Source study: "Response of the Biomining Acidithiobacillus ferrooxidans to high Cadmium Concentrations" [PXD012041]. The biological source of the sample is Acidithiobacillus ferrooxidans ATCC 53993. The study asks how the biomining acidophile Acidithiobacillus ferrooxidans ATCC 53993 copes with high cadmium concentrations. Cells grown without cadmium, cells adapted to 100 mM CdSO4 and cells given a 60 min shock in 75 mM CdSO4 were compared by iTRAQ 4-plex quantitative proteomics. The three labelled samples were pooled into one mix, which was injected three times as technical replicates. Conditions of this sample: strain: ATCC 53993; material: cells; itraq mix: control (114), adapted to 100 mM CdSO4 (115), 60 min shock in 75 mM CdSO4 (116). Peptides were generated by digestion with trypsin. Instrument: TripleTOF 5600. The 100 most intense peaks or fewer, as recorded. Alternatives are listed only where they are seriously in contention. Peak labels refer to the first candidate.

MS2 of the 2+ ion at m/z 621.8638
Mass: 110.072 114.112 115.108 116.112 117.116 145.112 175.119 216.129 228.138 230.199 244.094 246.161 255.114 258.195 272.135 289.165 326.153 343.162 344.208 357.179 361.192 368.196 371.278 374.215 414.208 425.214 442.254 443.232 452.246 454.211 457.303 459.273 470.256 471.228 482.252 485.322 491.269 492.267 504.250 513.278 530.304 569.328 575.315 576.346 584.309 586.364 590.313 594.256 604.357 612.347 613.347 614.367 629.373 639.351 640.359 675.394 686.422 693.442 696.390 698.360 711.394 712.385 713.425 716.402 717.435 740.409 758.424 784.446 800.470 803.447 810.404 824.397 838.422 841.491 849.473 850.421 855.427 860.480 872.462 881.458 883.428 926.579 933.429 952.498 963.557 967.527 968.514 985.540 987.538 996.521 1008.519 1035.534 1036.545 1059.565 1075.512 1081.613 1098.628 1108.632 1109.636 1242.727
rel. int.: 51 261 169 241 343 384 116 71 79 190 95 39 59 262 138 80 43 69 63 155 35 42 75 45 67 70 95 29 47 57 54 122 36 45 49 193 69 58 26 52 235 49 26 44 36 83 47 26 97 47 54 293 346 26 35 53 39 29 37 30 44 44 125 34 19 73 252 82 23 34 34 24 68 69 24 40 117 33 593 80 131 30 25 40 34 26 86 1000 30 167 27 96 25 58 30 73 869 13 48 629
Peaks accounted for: y1 +R 175.119 | y2 +N 289.165 | y4 +GI 459.273 | y5 +A 530.304 | y6 +V 629.373 | y7 +E 758.424 | y8 +N 872.462 | y9 +I 985.540 | b1 +(+144.10)-I 258.195 | b2 +I 371.278 | b3 +N 485.322 | b4 +E 614.367 | b5 +V 713.425 | b7 +AG 841.491 | y2-NH3 272.135 | y5-NH3 513.278 | y6-NH3 612.347 | y7-H2O 740.409 | y8-NH3 855.427 | y9-H2O 967.527 | y9-NH3 968.514 | a1 230.199 | precursor-NH3(2+) 613.347 | precursor 1242.727 | internal NE 244.094 | internal NEV 343.162 | internal INE 357.179 | reporter 114.112 | reporter 115.108 | reporter 116.112 | reporter 117.116
Candidates:
1) (+144.10)-IINEVAGINR, high, 99%
Molecular formula: C51[13C]3H95N16[15N]O16
Precursor mass error: -6.7 ppm
Cleavages seen: 9 of 9
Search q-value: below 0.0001
Precursor neutral mass: 1241.713 Da
Order not fixed by the main ion series: none